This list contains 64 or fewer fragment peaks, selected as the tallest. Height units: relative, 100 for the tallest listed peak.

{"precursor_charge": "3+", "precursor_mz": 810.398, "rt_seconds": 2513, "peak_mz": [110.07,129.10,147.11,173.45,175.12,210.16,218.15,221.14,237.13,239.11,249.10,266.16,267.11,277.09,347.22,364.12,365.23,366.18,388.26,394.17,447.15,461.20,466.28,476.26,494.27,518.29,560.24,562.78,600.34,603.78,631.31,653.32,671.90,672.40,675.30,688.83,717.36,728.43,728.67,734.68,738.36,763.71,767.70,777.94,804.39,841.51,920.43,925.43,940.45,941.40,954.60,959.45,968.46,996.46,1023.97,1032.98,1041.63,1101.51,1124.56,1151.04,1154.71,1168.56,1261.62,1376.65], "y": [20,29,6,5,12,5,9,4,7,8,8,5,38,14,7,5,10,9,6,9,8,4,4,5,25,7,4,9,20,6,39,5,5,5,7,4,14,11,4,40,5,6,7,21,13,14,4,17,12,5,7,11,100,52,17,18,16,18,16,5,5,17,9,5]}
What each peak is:
- 175.12: y1
- 518.29: y4
- 925.43: y7
- 996.46: y8
- 1124.56: y9
- 562.78: y9 2+
- 1261.62: y10
- 631.31: y10 2+
- 1376.65: y11
- 688.83: y11 2+
- 738.36: y12 2+
- 968.46: y16 2+
- 1032.98: y17 2+
- 1101.51: y18 2+
- 734.68: y18 3+
- 1151.04: y19 2+
- 767.70: y19 3+
- 365.23: b3
- 494.27: b4
- 1168.56: b10
- 653.32: b11 2+
- 717.36: b12 2+
- 959.45: y16-H2O 2+
- 1023.97: y17-H2O 2+
- 210.16: b2-H2O
- 347.22: b3-H2O
- 476.26: b4-H2O
- 466.28: a4
- 804.39: parent-H2O 3+
- 237.13: internal-VH
- 239.11: internal-HE-CO
- 249.10: internal-HE-H2O
- 266.16: internal-HK
- 267.11: internal-HE
- 366.18: internal-VHE
- 461.20: internal-EPSF
- 675.30: internal-PSFEVD
- 110.07: imm(H)
Candidate: KVHEPSFEVDHKADYETLER
Match confidence: almost certain
Modified residues: none | Chemical formula: C107H161N29O36 | Bonds covered: 12 of 19 | Taxon: Sulfurospirillum multivorans | Neutral mass: 2428.172 Da | Order taken from the database: P5-E8, D14-E16, T17-E19
Another precursor seems to contribute: M[Oxidation]ESTLSIIKPDAVAK, charge 2, m/z 809.94; its peaks: y1 147.11, y2 218.15, b2 277.09, b3 364.12, y4 388.26, y6 600.34, y7 728.43, y8 841.51, y9 954.60, y10 1041.63, y11 1154.71

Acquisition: The study's record names Sulfurospirillum multivorans and Sulfurospirillum cavolei NBRC 109482. Recorded for this sample: material: cells; extract: crude extract, short SDS gel cleanup. The sample was digested using trypsin. Fragmentation was carried out by HCD, with Orbitrap Fusion as the instrument.